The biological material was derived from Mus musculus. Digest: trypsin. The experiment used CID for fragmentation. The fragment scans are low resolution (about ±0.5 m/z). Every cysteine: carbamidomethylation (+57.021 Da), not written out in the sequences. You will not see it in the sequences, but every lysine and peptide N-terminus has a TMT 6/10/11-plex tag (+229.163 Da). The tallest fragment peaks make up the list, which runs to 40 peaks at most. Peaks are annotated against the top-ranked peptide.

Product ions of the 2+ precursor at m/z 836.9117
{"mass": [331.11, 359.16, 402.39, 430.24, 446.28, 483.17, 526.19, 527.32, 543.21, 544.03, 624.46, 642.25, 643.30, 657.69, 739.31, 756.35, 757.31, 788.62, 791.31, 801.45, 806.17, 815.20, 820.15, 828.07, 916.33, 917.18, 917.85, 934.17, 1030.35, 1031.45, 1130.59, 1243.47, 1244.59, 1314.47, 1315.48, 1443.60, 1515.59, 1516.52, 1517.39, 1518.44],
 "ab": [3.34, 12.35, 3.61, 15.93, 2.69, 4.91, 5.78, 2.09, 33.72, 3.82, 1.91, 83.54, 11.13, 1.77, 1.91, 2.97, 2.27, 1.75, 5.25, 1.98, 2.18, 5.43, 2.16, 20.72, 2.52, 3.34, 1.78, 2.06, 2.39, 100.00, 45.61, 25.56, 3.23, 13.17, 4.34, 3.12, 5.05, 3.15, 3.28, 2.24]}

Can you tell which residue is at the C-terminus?
Arginine, i.e. R.

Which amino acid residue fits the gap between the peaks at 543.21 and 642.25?
The residue mass of valine (V) is 99.07, which matches the gap of 99.04.

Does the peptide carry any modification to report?
Negative.

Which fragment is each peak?
446.28 -> y4 | 543.21 -> y5 | 642.25 -> y6 | 1243.47 -> y11 | 1314.47 -> y12 | 359.16 -> b1 | 430.24 -> b2 | 756.35 -> b5 | 916.33 -> b6 | 1031.45 -> b7 | 1130.59 -> b8 | 526.19 -> y5-NH3 | 828.07 -> precursor-H2O 2+ | 544.03 -> y5 M+1 | 643.30 -> y6 M+1 | 1244.59 -> y11 M+1 | 1315.48 -> y12 M+1

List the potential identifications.
1. EAPTQCDVPPSSR [99%]

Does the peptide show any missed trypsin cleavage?
Count: 0.

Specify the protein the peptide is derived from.
Lysosomal alpha-glucosidase (Gaa, P70699), residues 77 to 89.

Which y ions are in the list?
y4, y5, y6, y11 and y12.

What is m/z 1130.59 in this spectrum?
The ion b8 gives the peak at m/z 1130.59; it corresponds to the first 8 residues (EAPTQCDV), charge 1+.